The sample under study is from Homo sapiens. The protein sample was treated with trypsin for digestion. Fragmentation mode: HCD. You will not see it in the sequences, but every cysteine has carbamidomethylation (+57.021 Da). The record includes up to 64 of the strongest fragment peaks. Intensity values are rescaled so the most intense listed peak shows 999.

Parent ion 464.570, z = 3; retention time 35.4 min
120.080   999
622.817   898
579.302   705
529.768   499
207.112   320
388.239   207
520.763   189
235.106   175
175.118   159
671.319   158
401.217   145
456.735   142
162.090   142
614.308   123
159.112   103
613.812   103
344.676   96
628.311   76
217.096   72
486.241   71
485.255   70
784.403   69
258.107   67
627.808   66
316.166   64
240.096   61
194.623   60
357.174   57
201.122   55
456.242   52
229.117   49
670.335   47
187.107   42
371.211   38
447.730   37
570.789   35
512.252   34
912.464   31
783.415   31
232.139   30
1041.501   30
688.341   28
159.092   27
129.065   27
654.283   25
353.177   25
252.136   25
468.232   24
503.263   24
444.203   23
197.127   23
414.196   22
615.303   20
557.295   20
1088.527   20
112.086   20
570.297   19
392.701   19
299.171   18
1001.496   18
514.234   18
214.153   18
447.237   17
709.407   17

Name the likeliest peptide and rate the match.
FSVEQLGQDGRR (0.99)

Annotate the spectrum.
R-NH3 immonium (112.086), F immonium (120.080), internal SV-CO (159.112), y1+ (175.118), internal SV (187.107), y3++ (194.623), internal VE-CO (201.122), a2+ (207.112), b2-H2O+ (217.096), internal VE (229.117), b2+ (235.106), internal EQ-H2O (240.096), y4++ (252.136), internal EQ (258.107), internal QLG (299.171), y5++ (316.166), y6++ (344.676), internal VEQ (357.174), y3-NH3+ (371.211), y3+ (388.239), y7-NH3++ (392.701), y7++ (401.217), internal LGQD (414.196), internal SVEQ (444.203), y8-H2O++ (456.242), y8-NH3++ (456.735), y4-H2O+ (485.255), y4-NH3+ (486.241), y4+ (503.263), y9-H2O++ (520.763), y9++ (529.768), y10-H2O++ (570.297), y10-NH3++ (570.789), y10++ (579.302), y11-H2O++ (613.812), y11++ (622.817), y6-H2O+ (670.335), y6-NH3+ (671.319), y6+ (688.341), y7-H2O+ (783.415), y7-NH3+ (784.403), y8-NH3+ (912.464), y9-NH3+ (1041.501)